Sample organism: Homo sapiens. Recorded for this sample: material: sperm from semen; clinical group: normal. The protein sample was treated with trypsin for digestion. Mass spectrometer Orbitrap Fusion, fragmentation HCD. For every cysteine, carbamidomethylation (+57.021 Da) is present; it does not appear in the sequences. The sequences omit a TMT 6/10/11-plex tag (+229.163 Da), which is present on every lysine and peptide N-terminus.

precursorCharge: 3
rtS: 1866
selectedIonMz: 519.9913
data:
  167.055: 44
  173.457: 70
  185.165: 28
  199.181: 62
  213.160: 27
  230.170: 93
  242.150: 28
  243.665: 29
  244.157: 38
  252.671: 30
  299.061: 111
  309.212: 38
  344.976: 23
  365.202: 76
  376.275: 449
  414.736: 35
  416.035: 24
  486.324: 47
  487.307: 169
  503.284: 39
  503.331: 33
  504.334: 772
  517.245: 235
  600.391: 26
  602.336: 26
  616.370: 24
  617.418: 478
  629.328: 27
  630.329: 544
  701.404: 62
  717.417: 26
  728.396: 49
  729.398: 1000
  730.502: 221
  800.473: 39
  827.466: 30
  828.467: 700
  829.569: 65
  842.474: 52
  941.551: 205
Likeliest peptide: DGDIVVLLQK (prob. 99%)
PTMs: only the fixed ones | Formula: C65[13C]8H126N14[15N]2O20 | Theoretical neutral mass: 1556.9543 Da | Bonds covered: 7 of 9 | Protein: Protein DDI1 homolog 1 (DDI1, Q8WTU0) | Protein positions: 68-77 | Taxon: Homo sapiens | Stretches of unproven order: D1-D3
Peak labels:
mz,ion
185.165,internal IV-CO
213.160,internal IV
230.170,intact tag
242.150,internal LQ
244.157,y_2-NH3^2
252.671,y_2^2
309.212,y_3^2
376.275,y_1
486.324,y_2-H2O
487.307,y_2-NH3
504.334,y_2
517.245,b_3
600.391,y_3-NH3
602.336,a_4
617.418,y_3
630.329,b_4
701.404,a_5
729.398,b_5
730.502,y_4
800.473,a_6
828.467,b_6
829.569,y_5
941.551,b_7